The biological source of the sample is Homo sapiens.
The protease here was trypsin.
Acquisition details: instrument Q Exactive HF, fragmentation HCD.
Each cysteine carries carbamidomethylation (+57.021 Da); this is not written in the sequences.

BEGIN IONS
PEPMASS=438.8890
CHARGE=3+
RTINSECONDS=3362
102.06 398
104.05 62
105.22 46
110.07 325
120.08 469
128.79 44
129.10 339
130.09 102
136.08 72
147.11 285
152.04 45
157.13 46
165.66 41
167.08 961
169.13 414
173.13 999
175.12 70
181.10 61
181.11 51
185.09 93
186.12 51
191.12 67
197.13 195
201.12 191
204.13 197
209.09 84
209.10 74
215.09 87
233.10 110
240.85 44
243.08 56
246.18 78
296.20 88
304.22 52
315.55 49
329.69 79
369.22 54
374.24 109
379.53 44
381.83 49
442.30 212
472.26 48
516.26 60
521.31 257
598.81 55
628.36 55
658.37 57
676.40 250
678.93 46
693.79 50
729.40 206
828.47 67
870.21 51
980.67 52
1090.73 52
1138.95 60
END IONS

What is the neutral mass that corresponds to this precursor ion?
Multiplying (m/z − 1.00728) by 3 gives a neutral mass of 1313.645 Da.

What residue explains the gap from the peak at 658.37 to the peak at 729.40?
The match is alanine (A): gap 71.03, residue mass 71.04.

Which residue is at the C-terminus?
The residue is lysine (K).

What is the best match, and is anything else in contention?
EMEPVAHFGLGK - very high, 99%

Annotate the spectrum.
y1 at 147.11; y2 at 204.13; y4 at 374.24; y5 at 521.31; y6 at 658.37; y6^2 at 329.69; y7 at 729.40; y8 at 828.47; y1-H2O at 129.10; y1-NH3 at 130.09; y2-H2O at 186.12; b2-H2O at 243.08; a1 at 102.06; a2 at 233.10; M immonium at 104.05; H immonium at 110.07; F immonium at 120.08